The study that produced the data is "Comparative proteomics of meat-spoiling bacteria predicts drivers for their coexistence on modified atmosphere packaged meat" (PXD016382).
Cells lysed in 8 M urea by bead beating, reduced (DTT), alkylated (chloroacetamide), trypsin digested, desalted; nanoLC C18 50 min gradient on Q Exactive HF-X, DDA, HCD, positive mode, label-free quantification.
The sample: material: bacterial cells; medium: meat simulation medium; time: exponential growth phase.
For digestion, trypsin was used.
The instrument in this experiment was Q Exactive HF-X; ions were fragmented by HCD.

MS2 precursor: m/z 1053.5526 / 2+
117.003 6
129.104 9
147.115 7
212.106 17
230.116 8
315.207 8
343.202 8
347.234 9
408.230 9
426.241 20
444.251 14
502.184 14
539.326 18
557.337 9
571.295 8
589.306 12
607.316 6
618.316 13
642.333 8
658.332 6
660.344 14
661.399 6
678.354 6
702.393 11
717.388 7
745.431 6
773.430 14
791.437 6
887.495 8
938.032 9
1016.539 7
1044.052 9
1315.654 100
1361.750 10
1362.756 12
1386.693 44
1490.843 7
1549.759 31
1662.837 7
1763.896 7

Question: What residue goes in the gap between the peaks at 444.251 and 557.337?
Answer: A residue mass of 113.084, that of leucine or isoleucine (L/I), matches the observed gap of 113.086.

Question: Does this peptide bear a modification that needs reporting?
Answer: None to report.

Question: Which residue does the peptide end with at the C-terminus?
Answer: Residue: lysine (K).

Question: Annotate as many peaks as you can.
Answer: 147.115 y1 +K, 618.316 y5, 717.388 y6 +V, 887.495 y8 +GL, 1016.539 y9 +E, 1315.654 y12 +PSD, 658.332 y12 2+, 1386.693 y13 +A, 1549.759 y14 +Y, 1662.837 y15 +L, 1763.896 y16 +T, 230.116 b3 +GTA, 343.202 b4 +I, 444.251 b5 +T, 557.337 b6 +L, 791.437 b8 +YA, 129.104 y1-H2O, 212.106 b3-H2O, 426.241 b5-H2O, 539.326 b6-H2O, 702.393 b7-H2O, 773.430 b8-H2O, 315.207 a4

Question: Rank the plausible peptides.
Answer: GTAITLYAPSDEGLVNDIEK, 99%